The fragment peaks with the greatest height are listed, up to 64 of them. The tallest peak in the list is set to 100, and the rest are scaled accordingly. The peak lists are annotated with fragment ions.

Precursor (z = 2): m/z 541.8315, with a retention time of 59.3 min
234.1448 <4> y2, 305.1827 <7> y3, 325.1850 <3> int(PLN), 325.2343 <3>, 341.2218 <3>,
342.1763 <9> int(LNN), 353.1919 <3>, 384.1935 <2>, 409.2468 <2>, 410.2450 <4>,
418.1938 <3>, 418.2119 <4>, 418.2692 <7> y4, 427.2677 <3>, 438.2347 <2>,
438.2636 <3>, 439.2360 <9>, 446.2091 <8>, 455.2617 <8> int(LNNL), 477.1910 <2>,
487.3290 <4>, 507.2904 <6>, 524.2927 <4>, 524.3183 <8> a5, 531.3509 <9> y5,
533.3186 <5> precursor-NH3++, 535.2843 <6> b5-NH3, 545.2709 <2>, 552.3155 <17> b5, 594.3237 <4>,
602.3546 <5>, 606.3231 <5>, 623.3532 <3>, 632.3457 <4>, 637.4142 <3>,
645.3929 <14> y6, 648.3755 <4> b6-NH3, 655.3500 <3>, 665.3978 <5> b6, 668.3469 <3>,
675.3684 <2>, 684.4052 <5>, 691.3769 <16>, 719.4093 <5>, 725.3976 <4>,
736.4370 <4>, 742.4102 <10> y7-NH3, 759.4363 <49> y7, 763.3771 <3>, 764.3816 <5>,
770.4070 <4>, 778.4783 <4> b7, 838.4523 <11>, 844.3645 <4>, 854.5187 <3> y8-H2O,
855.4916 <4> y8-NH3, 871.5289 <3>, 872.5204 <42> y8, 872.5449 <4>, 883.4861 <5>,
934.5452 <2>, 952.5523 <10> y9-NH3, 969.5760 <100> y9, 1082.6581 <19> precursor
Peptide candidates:
* LPLNNLLASK: high
Calculated mass: 1081.6495 Da | Precursor error: -1.0 ppm | Explained intensity: 67% | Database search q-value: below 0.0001

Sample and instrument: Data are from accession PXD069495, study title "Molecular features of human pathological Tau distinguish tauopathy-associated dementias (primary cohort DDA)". Species: Homo sapiens. Digested with trypsin. Instrument of acquisition: timsTOF Pro.